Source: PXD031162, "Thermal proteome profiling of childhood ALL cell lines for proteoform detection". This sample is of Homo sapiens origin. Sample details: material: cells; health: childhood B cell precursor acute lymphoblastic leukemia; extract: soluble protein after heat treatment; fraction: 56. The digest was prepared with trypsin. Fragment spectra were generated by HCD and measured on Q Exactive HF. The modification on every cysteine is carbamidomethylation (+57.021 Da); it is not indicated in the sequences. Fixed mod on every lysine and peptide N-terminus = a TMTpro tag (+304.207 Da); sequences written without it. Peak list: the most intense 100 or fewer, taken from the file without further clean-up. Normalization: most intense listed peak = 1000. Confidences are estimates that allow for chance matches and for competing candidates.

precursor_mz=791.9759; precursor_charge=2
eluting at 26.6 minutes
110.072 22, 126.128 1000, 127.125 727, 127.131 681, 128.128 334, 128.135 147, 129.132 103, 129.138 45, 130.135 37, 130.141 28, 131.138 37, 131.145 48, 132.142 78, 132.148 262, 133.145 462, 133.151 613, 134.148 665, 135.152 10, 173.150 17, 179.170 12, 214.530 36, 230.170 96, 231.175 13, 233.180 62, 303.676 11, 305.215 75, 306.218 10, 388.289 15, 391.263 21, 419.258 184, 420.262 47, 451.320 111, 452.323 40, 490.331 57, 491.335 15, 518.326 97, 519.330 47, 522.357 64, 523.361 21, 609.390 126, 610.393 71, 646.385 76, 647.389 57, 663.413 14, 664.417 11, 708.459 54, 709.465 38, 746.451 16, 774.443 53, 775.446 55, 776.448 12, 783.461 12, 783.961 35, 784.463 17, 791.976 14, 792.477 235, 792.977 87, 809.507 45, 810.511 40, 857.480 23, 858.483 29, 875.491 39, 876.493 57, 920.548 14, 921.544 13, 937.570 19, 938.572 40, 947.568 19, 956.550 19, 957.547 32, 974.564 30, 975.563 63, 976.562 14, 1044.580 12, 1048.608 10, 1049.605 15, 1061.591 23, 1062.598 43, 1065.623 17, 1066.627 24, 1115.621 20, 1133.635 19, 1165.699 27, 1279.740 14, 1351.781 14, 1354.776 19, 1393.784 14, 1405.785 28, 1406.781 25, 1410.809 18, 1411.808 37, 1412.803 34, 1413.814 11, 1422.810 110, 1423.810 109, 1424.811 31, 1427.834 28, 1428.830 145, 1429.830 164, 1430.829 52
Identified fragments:
mz,ion
451.320,y1
522.357,y2
609.390,y3
708.459,y4
809.507,y5
937.570,y6
1065.623,y7
419.258,b1
518.326,b2
646.385,b3
774.443,b4
875.491,b5
974.564,b6
1061.591,b7
857.480,b5-H2O
956.550,b6-H2O
391.263,a1
490.331,a2
746.451,a4
783.461,precursor-NH3^2
791.976,precursor^2
305.215,whole tag
126.128,reporter
127.125,reporter
127.131,reporter
128.128,reporter
128.135,reporter
129.132,reporter
129.138,reporter
130.135,reporter
130.141,reporter
131.138,reporter
131.145,reporter
132.142,reporter
132.148,reporter
133.145,reporter
133.151,reporter
134.148,reporter
135.152,reporter
306.218,whole tag M+1
420.262,b1 M+1
452.323,y1 M+1
491.335,a2 M+1
519.330,b2 M+1
523.361,y2 M+1
610.393,y3 M+1
647.389,b3 M+1
709.465,y4 M+1
810.511,y5 M+1
Likeliest peptide: NVQQTVSAK
Certainty: 99%
Precursor error: +2.3 ppm | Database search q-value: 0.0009 | Source protein: Mediator of RNA polymerase II transcription subunit 6 (MED6, O75586) | Residues: 228-236 | Organism: Homo sapiens | Residues the ladder does not order: none